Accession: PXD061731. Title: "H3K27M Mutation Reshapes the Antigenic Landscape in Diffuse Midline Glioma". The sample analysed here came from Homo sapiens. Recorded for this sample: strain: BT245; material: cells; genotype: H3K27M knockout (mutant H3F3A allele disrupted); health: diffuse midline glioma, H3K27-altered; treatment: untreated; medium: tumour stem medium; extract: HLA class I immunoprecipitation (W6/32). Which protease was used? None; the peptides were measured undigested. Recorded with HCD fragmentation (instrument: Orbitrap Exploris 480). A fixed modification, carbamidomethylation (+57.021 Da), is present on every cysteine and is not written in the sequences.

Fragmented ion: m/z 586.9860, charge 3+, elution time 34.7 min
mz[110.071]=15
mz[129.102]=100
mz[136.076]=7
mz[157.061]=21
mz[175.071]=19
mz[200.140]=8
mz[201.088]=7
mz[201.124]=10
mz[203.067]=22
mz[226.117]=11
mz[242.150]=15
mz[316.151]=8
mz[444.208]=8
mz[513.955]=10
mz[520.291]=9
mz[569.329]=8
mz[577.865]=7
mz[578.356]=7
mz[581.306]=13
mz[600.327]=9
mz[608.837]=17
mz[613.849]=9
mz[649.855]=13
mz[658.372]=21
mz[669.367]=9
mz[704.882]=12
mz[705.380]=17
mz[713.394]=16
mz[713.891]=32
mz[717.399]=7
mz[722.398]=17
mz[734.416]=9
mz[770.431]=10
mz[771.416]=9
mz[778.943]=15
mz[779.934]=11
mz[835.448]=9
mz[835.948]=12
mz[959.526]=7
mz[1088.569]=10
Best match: SDIQVKELEKRASGQA
P(correct): 0.99
Other possibilities: none found
Modified residues: none
Molecular formula: C73H127N23O27
Calculated mass: 1757.9272 Da
Precursor error: +5.1 ppm
Intensity explained: 51%
Backbone bonds with an ion: 9 of 15
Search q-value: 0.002
Protein: Stathmin (STMN1, P16949)
Position in protein: 4-19
Observed mass: 1757.936 Da
Peak identities: 713.891 -> y13-NH3(2+), 203.067 -> b2, 658.372 -> y12(2+), 175.071 -> a2, 722.398 -> y13(2+), 608.837 -> y11(2+), 713.394 -> y13-H2O(2+), 778.943 -> y14(2+), 242.150 -> IQ internal, 581.306 -> p-NH3(3+), 649.855 -> y12-NH3(2+), 835.948 -> b15(2+) M+1, 770.431 -> y14-NH3(2+), 1088.569 -> y10, 771.416 -> b14(2+), 835.448 -> b15(2+), 600.327 -> y11-NH3(2+), 316.151 -> b3, 444.208 -> b4, 959.526 -> y9, 201.088 -> y2-NH3, 717.399 -> y7